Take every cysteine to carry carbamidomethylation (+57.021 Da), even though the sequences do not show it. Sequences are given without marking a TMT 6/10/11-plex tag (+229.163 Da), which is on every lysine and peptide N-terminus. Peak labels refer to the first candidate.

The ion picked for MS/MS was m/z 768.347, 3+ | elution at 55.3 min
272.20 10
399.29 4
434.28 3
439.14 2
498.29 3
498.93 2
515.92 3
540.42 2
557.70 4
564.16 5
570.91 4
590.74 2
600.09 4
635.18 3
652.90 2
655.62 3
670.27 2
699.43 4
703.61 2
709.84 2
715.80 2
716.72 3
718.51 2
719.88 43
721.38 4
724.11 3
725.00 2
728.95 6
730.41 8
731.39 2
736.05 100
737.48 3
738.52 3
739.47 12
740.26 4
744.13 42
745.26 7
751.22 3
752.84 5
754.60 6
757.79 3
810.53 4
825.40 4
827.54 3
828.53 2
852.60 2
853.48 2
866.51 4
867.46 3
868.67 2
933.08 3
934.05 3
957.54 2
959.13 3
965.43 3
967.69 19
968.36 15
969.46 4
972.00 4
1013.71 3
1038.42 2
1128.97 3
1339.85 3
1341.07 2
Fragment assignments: 272.20 = y2, 439.14 = y3, 540.42 = y11-H3PO4++, 736.05 = prec-H3PO4+++, 933.08 = b16++, 967.69 = b17-H3PO4++, 1339.85 = b11
Peptide: NNNPQSELAAAHGDSES(+79.97)PR (98%)
PTMs: phosphorylation on S17; Molecular formula: C87[13C]4H145N29[15N]O38P; Backbone bonds with an ion: 3 of 18; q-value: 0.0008; From protein: Sorbin and SH3 domain-containing protein 1 (Sorbs1, Q62417); Taxon: Mus musculus; Measured neutral mass: 2302.019 Da

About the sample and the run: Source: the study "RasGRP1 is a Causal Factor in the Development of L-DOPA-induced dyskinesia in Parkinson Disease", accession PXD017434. Sample organism: Mus musculus. The sample: material: striatum; treatment: L-DOPA; extract: phosphopeptide enrichment (Fe-NTA). The digesting enzyme was trypsin. Fragmentation by CID; spectra measured on Orbitrap Fusion. Fragment tolerance: 0.5 m/z.